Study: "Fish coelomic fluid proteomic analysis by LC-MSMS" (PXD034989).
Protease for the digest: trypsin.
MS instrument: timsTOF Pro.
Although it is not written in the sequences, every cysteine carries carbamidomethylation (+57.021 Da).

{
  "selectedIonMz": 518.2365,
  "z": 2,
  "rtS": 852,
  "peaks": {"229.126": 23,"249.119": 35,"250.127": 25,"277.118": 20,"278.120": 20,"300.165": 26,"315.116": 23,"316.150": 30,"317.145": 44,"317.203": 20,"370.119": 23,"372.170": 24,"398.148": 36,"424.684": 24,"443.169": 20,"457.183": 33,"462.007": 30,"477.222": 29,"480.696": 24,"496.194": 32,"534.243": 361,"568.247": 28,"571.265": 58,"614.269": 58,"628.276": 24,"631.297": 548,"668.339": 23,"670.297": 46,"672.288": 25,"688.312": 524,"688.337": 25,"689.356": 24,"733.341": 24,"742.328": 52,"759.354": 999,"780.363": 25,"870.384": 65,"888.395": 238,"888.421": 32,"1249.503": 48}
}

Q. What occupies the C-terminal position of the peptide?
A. Arginine (R).

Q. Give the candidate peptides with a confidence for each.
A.
#1 FEAGPGCAAR	99%

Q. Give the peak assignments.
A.
ion	m/z
y8	759.354
y6	631.297
y7	688.312
y5	534.243
y9	888.395
y9-H2O	870.384
y6-NH3	614.269
y8-NH3	742.328
a2	249.119
int(PGCAA)	457.183
y6++	316.150
y4	477.222
y3-NH3	300.165
y2-NH3	229.126
b2	277.118